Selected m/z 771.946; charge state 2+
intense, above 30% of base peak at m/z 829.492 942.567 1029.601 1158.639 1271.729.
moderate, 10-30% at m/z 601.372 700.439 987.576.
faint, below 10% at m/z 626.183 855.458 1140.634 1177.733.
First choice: TGILESLEVIELAR 0.99
Formula: C68H119N17O23; Monoisotopic mass: 1541.8665 Da; Explained intensity: 81%; Bonds covered: 6 of 13; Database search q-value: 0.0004; Neutral mass: 1541.877 Da; Order taken from the database: T1-I3, L7-E8, I10-R14
Labelled peaks: 601.372 = y5 | 700.439 = y6 | 942.567 = y8 | 1029.601 = y9 | 1158.639 = y10 | 1271.729 = y11 | 1140.634 = y10-H2O

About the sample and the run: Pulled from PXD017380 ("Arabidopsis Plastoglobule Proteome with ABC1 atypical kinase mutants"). The sample was obtained from Arabidopsis thaliana. Conditions of this sample: strain: Col-0; time: 2.5 weeks growth; medium: soil, 16 hour photoperiod. Protein cleavage by trypsin. Instrument: Q Exactive.